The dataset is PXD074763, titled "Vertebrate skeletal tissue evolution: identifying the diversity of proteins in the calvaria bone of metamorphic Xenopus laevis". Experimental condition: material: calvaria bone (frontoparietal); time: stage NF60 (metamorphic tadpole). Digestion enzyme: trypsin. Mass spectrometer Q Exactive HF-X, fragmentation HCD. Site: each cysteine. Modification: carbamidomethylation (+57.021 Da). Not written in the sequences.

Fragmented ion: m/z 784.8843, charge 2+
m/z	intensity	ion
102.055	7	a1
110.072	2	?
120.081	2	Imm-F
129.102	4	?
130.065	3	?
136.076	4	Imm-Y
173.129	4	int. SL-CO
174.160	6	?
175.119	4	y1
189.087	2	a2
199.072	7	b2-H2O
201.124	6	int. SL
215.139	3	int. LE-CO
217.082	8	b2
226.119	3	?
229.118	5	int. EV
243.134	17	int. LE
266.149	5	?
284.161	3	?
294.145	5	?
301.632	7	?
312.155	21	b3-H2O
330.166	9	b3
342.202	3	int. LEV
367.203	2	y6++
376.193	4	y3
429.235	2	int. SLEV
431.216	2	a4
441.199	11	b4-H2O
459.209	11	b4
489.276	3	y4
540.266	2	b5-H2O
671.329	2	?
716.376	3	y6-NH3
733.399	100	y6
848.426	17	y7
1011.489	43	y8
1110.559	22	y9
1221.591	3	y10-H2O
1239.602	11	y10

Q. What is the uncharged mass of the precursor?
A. The value is 1567.754 Da, the product of (m/z − 1.00728) and 2.

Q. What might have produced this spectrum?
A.
1. ESLEVYDPFLNSR, very strong, 99%

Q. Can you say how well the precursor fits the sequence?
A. Taking 784.8832 as the calculated m/z, the error equals +1.4 ppm.

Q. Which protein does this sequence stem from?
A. Matrix Gla protein (mgp.L, Q9W668), residues 27 to 39.